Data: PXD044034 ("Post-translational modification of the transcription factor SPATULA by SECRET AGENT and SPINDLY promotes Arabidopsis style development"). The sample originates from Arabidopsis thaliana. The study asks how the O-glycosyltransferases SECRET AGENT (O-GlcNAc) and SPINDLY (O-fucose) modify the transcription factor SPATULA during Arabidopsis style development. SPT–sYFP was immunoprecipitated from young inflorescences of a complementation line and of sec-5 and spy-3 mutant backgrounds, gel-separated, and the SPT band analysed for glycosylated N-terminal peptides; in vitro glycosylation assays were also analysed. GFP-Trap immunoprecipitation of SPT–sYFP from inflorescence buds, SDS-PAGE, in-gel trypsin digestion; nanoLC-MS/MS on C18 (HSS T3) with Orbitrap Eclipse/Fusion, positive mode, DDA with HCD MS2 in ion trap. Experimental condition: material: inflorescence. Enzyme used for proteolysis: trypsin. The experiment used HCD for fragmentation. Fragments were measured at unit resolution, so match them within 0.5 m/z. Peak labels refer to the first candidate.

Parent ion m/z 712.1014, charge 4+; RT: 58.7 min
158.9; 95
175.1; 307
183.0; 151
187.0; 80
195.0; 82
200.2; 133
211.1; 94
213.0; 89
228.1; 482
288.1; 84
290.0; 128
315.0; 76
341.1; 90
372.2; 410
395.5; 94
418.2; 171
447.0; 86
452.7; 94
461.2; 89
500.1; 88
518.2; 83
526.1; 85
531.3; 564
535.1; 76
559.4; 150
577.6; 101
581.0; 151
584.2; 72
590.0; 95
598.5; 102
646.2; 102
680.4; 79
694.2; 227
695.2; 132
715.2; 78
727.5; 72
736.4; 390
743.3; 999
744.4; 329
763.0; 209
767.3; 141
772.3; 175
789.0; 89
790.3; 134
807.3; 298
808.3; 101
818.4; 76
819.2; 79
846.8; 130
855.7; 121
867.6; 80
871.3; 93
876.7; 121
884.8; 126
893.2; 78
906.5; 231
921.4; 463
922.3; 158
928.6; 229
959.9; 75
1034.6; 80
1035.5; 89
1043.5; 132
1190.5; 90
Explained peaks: y(1) (175.1) | y(2) (290.0) | y(3) (418.2) | y(4) (531.3) | y(5) (646.2) | y(6) (743.3) | y(6)++ (372.2) | y(7) (871.3) | y(8) (928.6) | y(9) (1043.5) | y(10) (1190.5) | y(16)++ (906.5) | y(18)+++ (680.4) | b(2) (228.1) | b(3) (341.1) | b(5) (535.1) | b(8) (807.3) | b(9) (921.4) | b(9)++ (461.2) | b(10) (1034.6) | b(18)++ (959.9) | y(14)-H2O++ (818.4) | b(2)-NH3 (211.1) | b(8)-NH3 (790.3) | b(14)-H2O++ (727.5) | b(15)-H2O++ (763.0) | b(5)-NH3 or b(10)++ (518.2) | b(14)++ or b(7) (736.4) | y(6) iso1 (744.4) | b(8) iso1 (808.3) | b(9) iso1 (922.3)
Ranking:
  LNIGHSNANITGEQALFDGQPDLKDR with a sodium ion in place of a proton (+21.982 Da) (unlocalised)	0.90
Precursor neutral mass: 2844.376 Da